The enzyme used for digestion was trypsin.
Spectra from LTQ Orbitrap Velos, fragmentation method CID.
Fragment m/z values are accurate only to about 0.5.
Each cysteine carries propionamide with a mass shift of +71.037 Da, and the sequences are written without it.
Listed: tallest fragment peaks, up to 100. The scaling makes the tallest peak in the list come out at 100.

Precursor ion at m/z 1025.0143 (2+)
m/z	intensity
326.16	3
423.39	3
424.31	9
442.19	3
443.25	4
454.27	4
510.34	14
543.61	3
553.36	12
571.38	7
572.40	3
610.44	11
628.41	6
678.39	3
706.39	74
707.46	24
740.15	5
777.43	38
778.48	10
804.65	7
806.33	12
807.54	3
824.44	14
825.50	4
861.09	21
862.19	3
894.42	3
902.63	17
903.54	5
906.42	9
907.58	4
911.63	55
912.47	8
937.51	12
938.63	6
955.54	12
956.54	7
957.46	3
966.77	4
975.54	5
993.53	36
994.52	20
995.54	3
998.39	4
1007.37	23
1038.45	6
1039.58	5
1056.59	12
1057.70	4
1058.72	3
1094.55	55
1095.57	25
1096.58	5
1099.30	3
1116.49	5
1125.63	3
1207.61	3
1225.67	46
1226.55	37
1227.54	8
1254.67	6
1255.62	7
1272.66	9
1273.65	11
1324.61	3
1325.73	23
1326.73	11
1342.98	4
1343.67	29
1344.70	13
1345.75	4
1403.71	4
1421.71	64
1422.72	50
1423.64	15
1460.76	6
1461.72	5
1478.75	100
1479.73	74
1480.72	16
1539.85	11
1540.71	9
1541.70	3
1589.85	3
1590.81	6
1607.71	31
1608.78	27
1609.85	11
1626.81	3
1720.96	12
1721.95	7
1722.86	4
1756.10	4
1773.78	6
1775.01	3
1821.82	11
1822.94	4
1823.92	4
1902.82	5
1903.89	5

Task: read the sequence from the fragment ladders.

The precursor sits at m/z 1025.0143 with charge 2+, so the neutral mass is 2048.014 Da.

The y ladder begins at 19.018 (water plus a proton) and is read from the C-terminus:
y? 423.39: +404.37 = residues left unassigned
y? 510.34: +86.95 = S
y? 706.39: +196.05 = a gap that fits P + V (order open)
y? 777.43: +71.04 = A
y? 906.42: +128.99 = E
y? 993.53: +87.11 = S
y? 1094.55: +101.02 = T
y? 1225.67: +131.12 = M
y? 1324.61: +98.94 = V
y? 1421.71: +97.10 = P
y? 1478.75: +57.04 = G
y? 1607.71: +128.96 = E
y? 1720.96: +113.25 = L/I
y? 1821.82: +100.86 = T
Mass difference, last y ion to MH+: 227.20 = a gap that fits A + R, or K/Q + V, or L/I + N (order open)

b ladder, starting at 1.007 for a proton, read from the N-terminus:
b? 442.19: +441.18 = residues left unassigned
b? 571.38: +129.19 = E
b? 628.41: +57.03 = G
b? 824.44: +196.03 = a gap that fits P + V (order open)
b? 955.54: +131.10 = M
b? 1056.59: +101.05 = T
b? 1272.66: +216.07 = a gap that fits D + T, or E + S (order open)
b? 1343.67: +71.01 = A
b? 1539.85: +196.18 = a gap that fits P + V (order open)
b? 1626.81: +86.96 = S
b? 1773.78: +146.97 = F
b? 1902.82: +129.04 = E
From the last b ion to the whole peptide (MH+ - H2O): 128.19 = K/Q

From these steps alone: (227.20 Da)TLEGPVMTSEA(196.18 Da)SFE(K/Q). L = Leu or Ile.

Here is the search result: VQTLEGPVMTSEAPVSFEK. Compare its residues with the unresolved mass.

227.20 Da is VQ, whose residues add up to 227.127.
196.18 Da is PV, whose residues add up to 196.121.
The peptide's calculated mass is 2048.014 Da.

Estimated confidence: 0.99
Fragment annotation: [(1478.75, "y14"), (706.39, "y6"), (1479.73, "y14 isotope"), (1421.71, "y13"), (911.63, "y17^2"), (1094.55, "y10"), (1422.72, "y13 isotope"), (1225.67, "y11"), (777.43, "y7"), (1226.55, "y11 isotope"), (993.53, "y9"), (1607.71, "y15"), (1343.67, "b13"), (1095.57, "y10 isotope"), (1325.73, "b13-H2O"), (861.09, "y16^2"), (994.52, "y9 isotope"), (902.63, "y17-H2O^2"), (824.44, "b8"), (510.34, "y4"), (1344.70, "b13 isotope"), (955.54, "b9"), (1720.96, "y16"), (806.33, "b8-H2O"), (1056.59, "b10"), (553.36, "b5-H2O"), (937.51, "b9-H2O"), (1539.85, "b15"), (1326.73, "b13-H2O isotope"), (610.44, "b6-H2O"), (1821.82, "y17"), (778.48, "y7 isotope"), (906.42, "y8"), (424.31, "b4-H2O"), (1272.66, "b12"), (1540.71, "b15 isotope"), (571.38, "b5"), (1255.62, "b12-NH3"), (956.54, "b9 isotope"), (1721.95, "y16 isotope"), (1254.67, "b12-H2O"), (628.41, "b6"), (938.63, "b9-H2O isotope"), (1590.81, "y15-NH3"), (1773.78, "b17"), (1460.76, "y14-H2O"), (1038.45, "b10-H2O"), (1902.82, "b18"), (1903.89, "b18 isotope"), (1057.70, "b10 isotope"), (1403.71, "y13-H2O"), (907.58, "y8 isotope"), (1822.94, "y17 isotope"), (825.50, "b8 isotope"), (1589.85, "y15-H2O"), (572.40, "b5 isotope"), (1125.63, "b11-H2O"), (1626.81, "b16"), (442.19, "b4"), (1324.61, "y12"), (1207.61, "y11-H2O"), (423.39, "y3")]